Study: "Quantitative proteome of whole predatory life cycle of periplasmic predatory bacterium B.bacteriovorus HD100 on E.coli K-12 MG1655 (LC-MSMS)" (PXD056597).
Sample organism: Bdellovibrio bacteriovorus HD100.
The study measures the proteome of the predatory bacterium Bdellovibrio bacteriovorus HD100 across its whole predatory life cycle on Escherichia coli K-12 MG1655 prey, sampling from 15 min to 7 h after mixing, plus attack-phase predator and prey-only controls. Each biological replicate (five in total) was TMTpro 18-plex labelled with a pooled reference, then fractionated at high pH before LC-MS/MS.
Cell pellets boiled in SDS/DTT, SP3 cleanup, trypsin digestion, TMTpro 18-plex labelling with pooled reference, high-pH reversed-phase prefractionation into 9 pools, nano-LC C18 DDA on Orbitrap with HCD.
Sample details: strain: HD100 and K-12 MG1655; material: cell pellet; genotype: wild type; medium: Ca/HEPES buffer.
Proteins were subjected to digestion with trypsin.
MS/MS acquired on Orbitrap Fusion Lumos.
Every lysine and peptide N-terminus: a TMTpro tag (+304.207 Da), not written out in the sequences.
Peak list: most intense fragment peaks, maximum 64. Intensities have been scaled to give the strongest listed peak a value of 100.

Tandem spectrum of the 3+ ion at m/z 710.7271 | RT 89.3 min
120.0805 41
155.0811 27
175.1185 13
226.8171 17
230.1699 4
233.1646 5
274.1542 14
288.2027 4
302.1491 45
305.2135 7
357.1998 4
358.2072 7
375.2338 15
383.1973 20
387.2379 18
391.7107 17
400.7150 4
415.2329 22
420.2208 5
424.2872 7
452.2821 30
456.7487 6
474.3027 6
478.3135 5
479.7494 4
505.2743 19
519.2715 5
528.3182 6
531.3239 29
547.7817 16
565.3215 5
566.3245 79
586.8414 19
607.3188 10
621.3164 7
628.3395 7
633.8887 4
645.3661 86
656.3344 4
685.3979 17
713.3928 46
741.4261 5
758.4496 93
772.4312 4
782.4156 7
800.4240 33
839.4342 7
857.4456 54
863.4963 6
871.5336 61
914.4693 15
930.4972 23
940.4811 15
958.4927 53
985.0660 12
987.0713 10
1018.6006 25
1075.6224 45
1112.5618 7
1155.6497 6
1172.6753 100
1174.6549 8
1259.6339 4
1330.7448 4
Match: FNFSGTPGFLINGVSLR
Probability correct: 0.99
Calculated mass: 2129.1594 Da; Mass error: +0.0 ppm; Share of listed intensity explained: 81%; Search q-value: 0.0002; From protein: Disulfide interchange protein (Bd0789, Q6MPQ8)
Annotation: {"120.0805": "F immonium", "155.0811": "int. PG", "175.1185": "y1", "288.2027": "y2", "302.1491": "int. PGF", "305.2135": "cleaved tag", "358.2072": "y3-17", "375.2338": "y3", "415.2329": "int. PGFL", "424.2872": "a1", "452.2821": "b1", "474.3027": "y4", "528.3182": "int. PGFLI", "531.3239": "y5", "566.3245": "b2", "586.8414": "y11^2", "628.3395": "y6-17", "645.3661": "y6", "685.3979": "a3", "713.3928": "b3", "741.4261": "y7-17", "758.4496": "y7", "772.4312": "a4", "782.4156": "b4-18", "800.4240": "b4", "839.4342": "b5-18", "857.4456": "b5", "871.5336": "y8", "930.4972": "a6", "940.4811": "b6-18", "958.4927": "b6", "1018.6006": "y9", "1075.6224": "y10", "1112.5618": "b8", "1155.6497": "y11-17", "1172.6753": "y11", "1259.6339": "b9", "1330.7448": "y13"}